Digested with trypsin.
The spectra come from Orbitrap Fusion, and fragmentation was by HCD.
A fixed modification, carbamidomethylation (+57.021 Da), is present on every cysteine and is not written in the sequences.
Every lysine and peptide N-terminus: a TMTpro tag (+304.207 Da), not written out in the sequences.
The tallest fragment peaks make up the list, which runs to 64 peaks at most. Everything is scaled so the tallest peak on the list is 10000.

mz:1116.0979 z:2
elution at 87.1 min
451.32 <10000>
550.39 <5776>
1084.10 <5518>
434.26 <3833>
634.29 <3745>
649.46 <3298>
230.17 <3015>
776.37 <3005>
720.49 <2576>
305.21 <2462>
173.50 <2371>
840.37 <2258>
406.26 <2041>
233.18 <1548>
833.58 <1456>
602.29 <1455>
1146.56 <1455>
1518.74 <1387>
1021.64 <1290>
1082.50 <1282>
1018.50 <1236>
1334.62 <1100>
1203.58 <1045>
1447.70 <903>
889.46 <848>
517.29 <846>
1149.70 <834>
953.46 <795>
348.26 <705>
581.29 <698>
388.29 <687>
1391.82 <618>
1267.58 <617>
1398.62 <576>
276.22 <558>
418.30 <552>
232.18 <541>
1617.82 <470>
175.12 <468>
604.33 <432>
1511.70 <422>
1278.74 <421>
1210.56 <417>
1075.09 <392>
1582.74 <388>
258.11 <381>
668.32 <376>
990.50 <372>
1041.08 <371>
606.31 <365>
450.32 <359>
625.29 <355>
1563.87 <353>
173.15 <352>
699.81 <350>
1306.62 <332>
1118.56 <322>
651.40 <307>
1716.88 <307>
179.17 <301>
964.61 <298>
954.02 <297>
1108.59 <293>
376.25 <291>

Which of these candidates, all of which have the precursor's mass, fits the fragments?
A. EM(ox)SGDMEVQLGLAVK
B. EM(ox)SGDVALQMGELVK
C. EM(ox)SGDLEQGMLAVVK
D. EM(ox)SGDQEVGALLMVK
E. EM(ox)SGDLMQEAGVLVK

EM(ox)SGDLEQGMLAVVK (C). Matches among the b and y ions: 8 for A, 8 for B, 22 for C, 8 for D and 10 for E.

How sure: near certain, 99%
Matched peaks: {"EQ internal": 258.11, "intact tag": 305.21, "a1": 406.26, "b1": 434.26, "y1": 451.32, "b2-CH4SO": 517.29, "y2": 550.39, "b2": 581.29, "b3-CH4SO": 604.33, "y3": 649.46, "b3": 668.32, "y4": 720.49, "b5-CH4SO": 776.37, "y5": 833.58, "b5": 840.37, "b6-CH4SO": 889.46, "b6": 953.46, "y6": 964.61, "b7-CH4SO": 1018.50, "y7": 1021.64, "b7": 1082.50, "prec-CH4SO++": 1084.10, "b8-CH4SO": 1146.56, "y8": 1149.70, "b9-CH4SO": 1203.58, "b8": 1210.56, "b9": 1267.58, "y9": 1278.74, "b10-CH4SO": 1334.62, "y10": 1391.82, "b10": 1398.62, "b11-CH4SO": 1447.70, "b11": 1511.70, "b12-CH4SO": 1518.74, "y12": 1563.87, "b12": 1582.74, "b13-CH4SO": 1617.82, "b14-CH4SO": 1716.88}